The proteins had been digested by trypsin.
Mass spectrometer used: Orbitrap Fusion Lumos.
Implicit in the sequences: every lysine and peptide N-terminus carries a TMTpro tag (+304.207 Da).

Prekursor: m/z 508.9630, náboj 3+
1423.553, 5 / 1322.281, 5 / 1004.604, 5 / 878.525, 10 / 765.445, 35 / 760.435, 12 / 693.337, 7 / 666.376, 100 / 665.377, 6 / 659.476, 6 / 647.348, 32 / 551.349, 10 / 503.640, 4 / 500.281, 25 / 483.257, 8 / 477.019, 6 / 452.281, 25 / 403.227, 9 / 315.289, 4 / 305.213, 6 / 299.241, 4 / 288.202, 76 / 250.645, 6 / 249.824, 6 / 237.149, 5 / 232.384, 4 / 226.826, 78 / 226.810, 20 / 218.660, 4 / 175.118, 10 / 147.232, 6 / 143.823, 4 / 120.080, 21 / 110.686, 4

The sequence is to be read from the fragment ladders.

With a charge of 3+, the precursor at m/z 508.9630 amounts to 1523.867 Da as a neutral molecule.

The y ladder begins at 19.018 (water plus a proton) and is read from the C-terminus:
y1 175.118: +156.100 = R
y2 288.202: +113.084 = L/I
y3 403.227: +115.025 = D
y4 500.281: +97.054 = P
y5 647.348: +147.067 = F
y6 760.435: +113.087 = L/I
Remainder from the last y ion to MH+: 764.44 = residues left unassigned

The b-ion series, read from the N-terminus, with a start of 1.007 (one proton):
b1 452.281: +451.274 = F with the terminal +304.21
b2 551.349: +99.068 = V
b3 666.376: +115.027 = D
b4 765.445: +99.069 = V
b5 878.525: +113.080 = L/I

Answer: the peptide is FVDVIFPDIR, with calculated mass 1523.867 Da. The masses do not tell L from I, so that choice is not read from the ladders.

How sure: 99%
Interpreted peaks:
- immonium F, 120.080
- y(1)+, 175.118
- y(4)++, 250.645
- y(2)+, 288.202
- tag ion, 305.213
- y(3)+, 403.227
- b(1)+, 452.281
- y(4)-NH3+, 483.257
- y(4)+, 500.281
- b(2)+, 551.349
- y(5)+, 647.348
- b(3)+, 666.376
- y(6)+, 760.435
- b(4)+, 765.445
- b(5)+, 878.525